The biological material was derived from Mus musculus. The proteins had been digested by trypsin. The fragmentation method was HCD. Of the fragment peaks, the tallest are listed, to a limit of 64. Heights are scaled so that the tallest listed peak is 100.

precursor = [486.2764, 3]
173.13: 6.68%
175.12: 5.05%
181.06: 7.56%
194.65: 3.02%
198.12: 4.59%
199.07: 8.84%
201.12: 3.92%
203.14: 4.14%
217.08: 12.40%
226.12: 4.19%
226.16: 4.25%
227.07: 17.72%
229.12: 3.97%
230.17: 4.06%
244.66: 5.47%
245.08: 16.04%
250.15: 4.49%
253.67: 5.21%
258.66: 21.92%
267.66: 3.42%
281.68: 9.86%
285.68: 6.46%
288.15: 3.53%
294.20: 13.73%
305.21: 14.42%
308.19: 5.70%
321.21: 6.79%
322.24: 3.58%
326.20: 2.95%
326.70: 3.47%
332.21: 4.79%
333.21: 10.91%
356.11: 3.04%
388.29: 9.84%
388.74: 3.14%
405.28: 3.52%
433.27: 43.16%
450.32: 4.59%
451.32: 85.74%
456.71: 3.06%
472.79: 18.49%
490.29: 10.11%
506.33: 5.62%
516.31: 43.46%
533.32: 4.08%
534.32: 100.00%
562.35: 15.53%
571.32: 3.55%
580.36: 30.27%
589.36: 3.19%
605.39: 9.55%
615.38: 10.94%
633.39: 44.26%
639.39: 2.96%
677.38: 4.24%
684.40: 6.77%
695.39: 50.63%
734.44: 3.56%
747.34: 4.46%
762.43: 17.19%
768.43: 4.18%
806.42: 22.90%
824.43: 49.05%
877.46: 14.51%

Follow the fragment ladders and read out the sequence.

In neutral form, the 3+ precursor at m/z 486.2764 has a mass of 1455.807 Da.

y series, reading in from the C-terminus, initial value water plus a proton (19.018):
y1 451.32: +432.30 = K(+304.21)
y2 580.36: +129.04 = E
y3 695.39: +115.03 = D
y4 824.43: +129.04 = E
Last y ion to whole peptide (MH+): 632.38 = an unassigned stretch

b series, read from the N-terminus, beginning at a proton (1.007):
b1 433.27: +432.26 = Q with the terminal +304.21
b2 534.32: +101.05 = T
b3 633.39: +99.07 = V
b4 762.43: +129.04 = E
b5 877.46: +115.03 = D
The gap from the last b ion to the whole peptide (MH+, less water) is 561.34, which corresponds to a gap, perhaps E + K(+304.21)

The matching peptide is [TMTpro]-QTVEDEK[TMTpro]; 1455.807 Da is its calculated mass.

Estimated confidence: confident, 99%
Assigned peaks: y1 +K[TMTpro] = 451.32; y1(2+) = 226.16; y2 +E = 580.36; y3 +D = 695.39; y4 +E = 824.43; b1 +[TMTpro]-Q = 433.27; b2 +T = 534.32; b3 +V = 633.39; b4 +E = 762.43; b5 +D = 877.46; y2-H2O = 562.35; y2-H2O(2+) = 281.68; y3-H2O = 677.38; y4-H2O = 806.42; b2-H2O = 516.31; b3-H2O = 615.38; a1 = 405.28; a2 = 506.33; a3 = 605.39; a4 = 734.44; int. TV-CO = 173.13; int. TV = 201.12; int. ED-CO = 217.08; int. ED-H2O = 227.07; int. VE = 229.12; int. ED = 245.08; cleaved tag = 305.21